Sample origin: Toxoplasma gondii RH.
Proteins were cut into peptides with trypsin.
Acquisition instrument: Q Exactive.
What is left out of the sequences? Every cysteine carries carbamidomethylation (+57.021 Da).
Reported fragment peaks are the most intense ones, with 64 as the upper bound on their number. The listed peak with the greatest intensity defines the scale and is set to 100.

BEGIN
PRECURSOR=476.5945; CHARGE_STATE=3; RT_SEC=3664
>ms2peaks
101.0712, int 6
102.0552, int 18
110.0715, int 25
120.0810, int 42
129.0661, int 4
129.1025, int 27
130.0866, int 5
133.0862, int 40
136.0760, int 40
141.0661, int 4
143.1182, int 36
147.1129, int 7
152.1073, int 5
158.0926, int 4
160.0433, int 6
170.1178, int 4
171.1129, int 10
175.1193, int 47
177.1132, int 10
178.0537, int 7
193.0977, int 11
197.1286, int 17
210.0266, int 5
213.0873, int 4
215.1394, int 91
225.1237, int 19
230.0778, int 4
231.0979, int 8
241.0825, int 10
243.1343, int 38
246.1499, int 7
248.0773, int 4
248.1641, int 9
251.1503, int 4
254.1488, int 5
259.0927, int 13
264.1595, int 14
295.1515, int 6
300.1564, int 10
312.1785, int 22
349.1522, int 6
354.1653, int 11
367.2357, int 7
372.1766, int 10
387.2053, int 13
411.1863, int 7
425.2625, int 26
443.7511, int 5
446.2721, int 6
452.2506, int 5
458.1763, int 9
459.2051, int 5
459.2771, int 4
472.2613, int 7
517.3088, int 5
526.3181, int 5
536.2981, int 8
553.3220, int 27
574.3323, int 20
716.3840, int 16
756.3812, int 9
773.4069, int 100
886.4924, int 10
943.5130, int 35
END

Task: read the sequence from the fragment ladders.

Neutral precursor mass: 1426.762 Da, from m/z 476.5945 at charge 3+.

The y ladder begins at 19.018 (water plus a proton) and is read from the C-terminus:
y1 175.1193: +156.1015 = R
y2 312.1785: +137.0592 = H
y3 425.2625: +113.0840 = L/I
y4 553.3220: +128.0595 = Q
y5 716.3840: +163.0620 = Y
y6 773.4069: +57.0229 = G
y7 886.4924: +113.0855 = L/I
y8 943.5130: +57.0206 = G
Difference between MH+ and the last y ion: 484.26 = a gap, not read here

Reading the b ions from the N-terminus, with a proton (1.007) as the start:
b2 243.1343: +242.1270 = a gap that could be E + L/I, or K + N
b3 372.1766: +129.0423 = E

Across the two ladders, b 372.1766 to the complement of y 943.5130: 113.09 = L/I

These steps get as far as <gap 242.1270>ELGLGYQLHR, leaving the gaps open. L is written for L/I.

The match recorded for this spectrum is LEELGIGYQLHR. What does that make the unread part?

242.1270 = LE (calculated 242.127)
Its calculated mass is 1426.757 Da, and the precursor gives 1426.762.

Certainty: 99%
Assignments: 773.4069 (y6), 215.1394 (a2), 175.1193 (y1), 136.0760 (Y immonium), 243.1343 (b2), 143.1182 (int. LG-CO), 943.5130 (y8), 553.3220 (y4), 425.2625 (y3), 110.0715 (H immonium), 312.1785 (y2), 225.1237 (b2-H2O), 102.0552 (E immonium), 716.3840 (y5), 259.0927 (int. EE), 387.2053 (y6++), 354.1653 (b3-H2O), 886.4924 (y7), 300.1564 (int. ELG), 241.0825 (int. EE-H2O), 372.1766 (b3), 171.1129 (int. LG), 756.3812 (y6-NH3), 231.0979 (int. EE-CO), 536.2981 (y4-NH3), 472.2613 (y8++), 349.1522 (int. GYQ), 101.0712 (Q immonium), 295.1515 (y2-NH3), 443.7511 (y7++), 158.0926 (y1-NH3), 251.1503 (int. LH)